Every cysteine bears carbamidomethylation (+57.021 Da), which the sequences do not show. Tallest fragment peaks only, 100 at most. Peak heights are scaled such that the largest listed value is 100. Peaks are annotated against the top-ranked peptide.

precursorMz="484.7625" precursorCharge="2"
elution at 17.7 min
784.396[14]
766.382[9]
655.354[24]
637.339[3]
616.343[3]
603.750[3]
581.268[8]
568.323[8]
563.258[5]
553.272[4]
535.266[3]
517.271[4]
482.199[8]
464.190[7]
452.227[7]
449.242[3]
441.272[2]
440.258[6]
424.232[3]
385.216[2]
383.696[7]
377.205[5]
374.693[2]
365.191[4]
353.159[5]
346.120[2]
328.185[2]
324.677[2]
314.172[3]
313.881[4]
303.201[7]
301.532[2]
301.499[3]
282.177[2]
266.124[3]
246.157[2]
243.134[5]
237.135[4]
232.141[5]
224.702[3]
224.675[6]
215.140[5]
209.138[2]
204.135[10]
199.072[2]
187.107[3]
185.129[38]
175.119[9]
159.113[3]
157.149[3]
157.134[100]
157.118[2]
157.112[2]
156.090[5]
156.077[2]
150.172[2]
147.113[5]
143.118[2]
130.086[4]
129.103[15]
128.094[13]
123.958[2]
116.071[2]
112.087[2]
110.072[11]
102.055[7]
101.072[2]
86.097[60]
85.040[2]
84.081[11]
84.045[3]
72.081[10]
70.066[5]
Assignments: 157.134 -> a2 | 86.097 -> imm. L/I | 185.129 -> b2 | 655.354 -> y7 | 129.103 -> y1-H2O | 784.396 -> y8 | 110.072 -> imm. H | 84.081 -> imm. K-NH3 | 72.081 -> imm. V | 204.135 -> y2 | 766.382 -> y8-H2O | 568.323 -> y6 | 383.696 -> y8-H2O²⁺ | 303.201 -> y3 | 102.055 -> imm. E | 440.258 -> y4 | 353.159 -> int SGAH | 147.113 -> y1 | 243.134 -> int LE | 215.140 -> int LE-CO | 130.086 -> y1-NH3 | 237.135 -> int HV | 365.191 -> int GAHV | 84.045 -> imm. E-H2O | 266.124 -> int GAH | 637.339 -> y7-H2O | 449.242 -> y9²⁺ | 187.107 -> y2-NH3 | 314.172 -> b3 | 209.138 -> int HV-CO | 328.185 -> y7²⁺
Call: ALESGAHVGK - 0.99
Theoretical neutral mass: 967.5087 Da
Intensity explained: 72%
Neutral mass: 967.510 Da
Order not fixed by the main ion series: G5-A6

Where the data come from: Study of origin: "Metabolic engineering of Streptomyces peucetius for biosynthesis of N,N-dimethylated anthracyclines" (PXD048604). The origin of the sample is Streptomyces peucetius subsp. caesius. Enzyme: trypsin. Note that the data were acquired on Q Exactive HF with HCD fragmentation.